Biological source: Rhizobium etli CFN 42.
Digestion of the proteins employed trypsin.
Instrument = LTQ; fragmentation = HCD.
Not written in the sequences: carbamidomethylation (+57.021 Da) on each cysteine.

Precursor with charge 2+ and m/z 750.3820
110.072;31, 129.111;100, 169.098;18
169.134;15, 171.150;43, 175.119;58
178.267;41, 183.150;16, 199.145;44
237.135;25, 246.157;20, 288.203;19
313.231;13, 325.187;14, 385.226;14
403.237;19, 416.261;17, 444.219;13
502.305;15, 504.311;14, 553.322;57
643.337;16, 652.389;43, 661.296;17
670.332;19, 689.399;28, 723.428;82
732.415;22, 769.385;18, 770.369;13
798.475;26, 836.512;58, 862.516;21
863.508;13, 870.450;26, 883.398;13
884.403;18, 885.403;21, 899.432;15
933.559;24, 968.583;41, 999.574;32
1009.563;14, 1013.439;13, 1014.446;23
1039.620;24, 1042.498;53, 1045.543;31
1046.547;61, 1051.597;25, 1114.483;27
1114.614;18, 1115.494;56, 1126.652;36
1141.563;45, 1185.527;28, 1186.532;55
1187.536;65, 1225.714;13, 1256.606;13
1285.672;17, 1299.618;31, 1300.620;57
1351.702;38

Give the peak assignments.
- 175.119: y1+
- 246.157: y2+
- 416.261: y4+
- 553.322: y5+
- 652.389: y6+
- 723.428: y7+
- 836.512: y8+
- 999.574: y9+
- 1285.672: y12+
- 643.337: y12++
- 110.072: immonium H

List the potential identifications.
VDGNDYLAVHAVAR (confident, 99%)
Another precursor seems to contribute: VHM(+15.99)AHIGHPLVGDTVYGAGFR (3+), giving b2+ 237.135, y6+ 670.332, y8+ 870.450, b8+ 899.432, y10+ 1042.498, y11+ 1141.563, y13+ 1351.702